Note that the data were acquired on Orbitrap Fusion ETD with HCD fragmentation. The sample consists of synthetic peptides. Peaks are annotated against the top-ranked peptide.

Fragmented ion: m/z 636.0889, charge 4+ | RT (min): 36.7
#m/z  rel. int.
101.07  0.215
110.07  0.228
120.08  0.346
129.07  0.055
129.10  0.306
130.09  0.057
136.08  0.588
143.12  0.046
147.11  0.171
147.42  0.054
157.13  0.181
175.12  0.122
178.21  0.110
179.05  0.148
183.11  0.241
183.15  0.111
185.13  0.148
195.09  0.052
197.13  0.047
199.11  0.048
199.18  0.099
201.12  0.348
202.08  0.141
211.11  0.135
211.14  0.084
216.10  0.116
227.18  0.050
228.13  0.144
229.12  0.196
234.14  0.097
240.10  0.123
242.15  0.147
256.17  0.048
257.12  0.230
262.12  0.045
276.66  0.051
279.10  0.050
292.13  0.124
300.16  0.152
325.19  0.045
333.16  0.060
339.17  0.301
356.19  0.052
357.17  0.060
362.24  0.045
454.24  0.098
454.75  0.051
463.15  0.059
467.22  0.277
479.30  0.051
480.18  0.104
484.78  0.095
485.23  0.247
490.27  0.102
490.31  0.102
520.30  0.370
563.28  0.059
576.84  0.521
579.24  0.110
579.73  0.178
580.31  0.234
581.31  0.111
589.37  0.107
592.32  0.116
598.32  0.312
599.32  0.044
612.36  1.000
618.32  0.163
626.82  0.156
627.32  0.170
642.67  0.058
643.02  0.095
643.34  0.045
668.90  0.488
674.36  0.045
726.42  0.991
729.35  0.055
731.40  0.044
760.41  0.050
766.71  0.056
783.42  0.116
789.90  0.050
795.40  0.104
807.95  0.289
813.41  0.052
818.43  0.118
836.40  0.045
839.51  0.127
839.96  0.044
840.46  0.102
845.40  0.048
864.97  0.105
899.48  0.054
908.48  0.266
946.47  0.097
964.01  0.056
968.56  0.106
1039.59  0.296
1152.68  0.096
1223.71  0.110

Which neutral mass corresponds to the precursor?
2540.326 Da, the result of (m/z minus 1.00728) times 4.

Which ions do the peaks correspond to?
101.07 immonium Q, 110.07 immonium H, 129.10 y1-H2O, 130.09 y1-NH3, 136.08 immonium Y, 147.11 y1, 157.13 IA-CO internal, 185.13 IA internal, 197.13 y5 3+, 201.12 a2, 202.08 SN internal, 211.11 b2-H2O, 216.10 QS internal, 228.13 VQ internal, 229.12 b2, 234.14 y2, 242.15 QI internal, 256.17 AIA internal, 257.12 QQ internal, 279.10 YD internal, 300.16 DIA internal, 339.17 b3-H2O, 356.19 VQQ internal, 357.17 b3, 362.24 y3, 467.22 b4-H2O, 480.18 SNYD internal, 484.78 y8 2+, 485.23 b4, 490.31 y4, 520.30 y9 2+, 576.84 y10 2+, 580.31 b5-H2O, 581.31 b5-NH3, 589.37 y5, 598.32 b5, 599.32 b5 isotope, 612.36 y11 2+, 668.90 y12 2+, 726.42 y6, 795.40 b7-H2O, 807.95 y14 2+, 813.41 b7, 839.51 y7, 864.97 y15 2+, 899.48 y16-H2O 2+, 908.48 y16 2+, 964.01 y17-NH3 2+, 968.56 y8, 1039.59 y9, 1152.68 y10, 1223.71 y11

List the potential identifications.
{"EVQQIQSNYDIAIAELHVQKSK": "almost certain"}